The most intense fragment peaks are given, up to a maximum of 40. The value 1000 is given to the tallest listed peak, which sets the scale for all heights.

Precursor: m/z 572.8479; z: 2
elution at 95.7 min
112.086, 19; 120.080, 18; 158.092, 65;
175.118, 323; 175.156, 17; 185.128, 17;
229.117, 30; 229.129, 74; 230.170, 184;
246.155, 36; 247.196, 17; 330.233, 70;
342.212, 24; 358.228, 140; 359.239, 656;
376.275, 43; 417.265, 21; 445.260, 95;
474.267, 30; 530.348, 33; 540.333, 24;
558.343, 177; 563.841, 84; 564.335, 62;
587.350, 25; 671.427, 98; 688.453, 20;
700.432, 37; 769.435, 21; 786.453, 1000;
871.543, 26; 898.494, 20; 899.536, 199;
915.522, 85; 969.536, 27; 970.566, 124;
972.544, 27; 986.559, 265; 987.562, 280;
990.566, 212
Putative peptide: (tmt)-QSLLDLAR
Reliability: moderate
Runners-up: (tmt)-QSILDLAR (very weak)
The I/L forms fit the peaks equally well.
Neutral mass: 1143.681 Da
Ions assigned for the first candidate: 786.453 is b5; 359.239 is y3; 175.118 is y1; 899.536 is b6; 230.170 is whole tag; 558.343 is b3; 358.228 is b1; 970.566 is b7; 671.427 is b4; 445.260 is b2; 563.841 is p-H2O²⁺; 229.129 is y2-NH3; 330.233 is a1; 158.092 is y1-NH3; 564.335 is p-NH3²⁺; 700.432 is y6; 246.155 is y2; 530.348 is a3; 229.117 is int. LD; 474.267 is y4; 871.543 is a6; 587.350 is y5; 540.333 is b3-H2O; 342.212 is y3-NH3; 417.265 is a2; 112.086 is imm R-NH3; 185.128 is int. LA

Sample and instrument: The sample derives from Felis catus. Recorded for this sample: material: kidney cortex. Digestion: trypsin. Analysis was carried out on Orbitrap Fusion Lumos.